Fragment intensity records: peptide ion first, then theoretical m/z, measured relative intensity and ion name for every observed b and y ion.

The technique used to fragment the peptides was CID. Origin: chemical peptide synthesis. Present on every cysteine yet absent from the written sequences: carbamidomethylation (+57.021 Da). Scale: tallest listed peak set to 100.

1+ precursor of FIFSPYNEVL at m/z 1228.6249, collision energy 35
360.213 1 y3
408.228 1 b3
495.260 3 b4
592.313 4 b5
637.319 1 y5
734.372 41 y6
755.376 6 b6
821.404 20 y7
869.419 5 b7
968.472 18 y8
998.462 35 b8
1081.556 1 y9
1097.530 100 b9

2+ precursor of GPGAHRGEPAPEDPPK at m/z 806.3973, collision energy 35
244.166 2 y2
341.218 43 y3
420.199 1 b5
456.245 1 y4
514.257 1 b11++
576.300 1 b6
578.778 1 b12++
636.292 3 b13++
665.331 1 y12++
682.341 3 y6
684.818 2 b14++
700.849 1 y13++
729.360 2 y14++
733.345 1 b15++
753.378 1 y7
762.364 6 b8
850.430 4 y8
859.417 1 b9
930.454 6 b10
1027.507 1 b11
1036.495 1 y10
1156.549 4 b12
1192.596 1 y11
1271.576 100 b13
1329.655 1 y12
1368.629 1 b14

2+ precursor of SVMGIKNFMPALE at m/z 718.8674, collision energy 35
261.145 9 y2
318.148 1 b3
332.182 1 y3
375.170 1 b4
429.234 75 y4
439.234 1 b8++
475.244 1 y8++
488.254 6 b5
504.754 1 b9++
553.280 5 b10++
560.275 12 y5
560.297 12 y10++
588.799 23 b11++
616.349 2 b6
625.817 7 y11++
645.341 43 b12++
675.351 2 y12++
707.343 1 y6
730.392 1 b7
821.386 3 y7
877.460 11 b8
949.481 11 y8
1008.501 100 b9
1062.565 1 y9
1105.553 1 b10
1119.587 4 y10
1176.590 13 b11
1250.627 1 y11
1289.674 1 b12